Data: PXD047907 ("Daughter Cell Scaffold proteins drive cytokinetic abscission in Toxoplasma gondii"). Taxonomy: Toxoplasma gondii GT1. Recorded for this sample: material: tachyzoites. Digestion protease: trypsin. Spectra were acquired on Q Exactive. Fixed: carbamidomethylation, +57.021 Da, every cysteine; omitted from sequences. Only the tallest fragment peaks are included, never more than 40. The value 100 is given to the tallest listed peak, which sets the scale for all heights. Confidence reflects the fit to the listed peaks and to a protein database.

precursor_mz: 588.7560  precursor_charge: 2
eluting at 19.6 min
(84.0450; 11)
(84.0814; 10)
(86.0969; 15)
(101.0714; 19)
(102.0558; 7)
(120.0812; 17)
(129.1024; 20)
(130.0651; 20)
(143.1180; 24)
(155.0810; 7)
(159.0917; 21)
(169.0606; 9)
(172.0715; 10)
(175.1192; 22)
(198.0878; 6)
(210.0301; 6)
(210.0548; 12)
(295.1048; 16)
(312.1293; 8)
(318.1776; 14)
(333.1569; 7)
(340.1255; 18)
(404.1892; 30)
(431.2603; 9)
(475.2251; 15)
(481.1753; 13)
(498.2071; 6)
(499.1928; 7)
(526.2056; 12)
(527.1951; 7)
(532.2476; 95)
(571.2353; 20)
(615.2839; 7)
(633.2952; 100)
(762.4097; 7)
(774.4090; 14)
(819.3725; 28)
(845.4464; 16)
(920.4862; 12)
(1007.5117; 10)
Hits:
#1 EGGNWTGAGGDR (secure, 99%)
Modifications: none; Elemental formula: C47H69N17O19; Error: +1.6 ppm; Bonds covered: 6 of 11; Protein: Eukaryotic translation initiation factor 3 subunit C (TGGT1_294620, A0A125YXE7); Location: 953-964; Species: Toxoplasma gondii; Measured neutral mass: 1175.497 Da
Explained peaks: imm. E-H2O at 84.0450 | a1 at 102.0558 | imm. W at 159.0917 | b2-H2O at 169.0606 | internal GN at 172.0715 | y1 at 175.1192 | b4-H2O at 340.1255 | y4 at 404.1892 | y5 at 475.2251 | b5-H2O at 526.2056 | y6 at 532.2476 | y7-H2O at 615.2839 | y7 at 633.2952 | y8 at 819.3725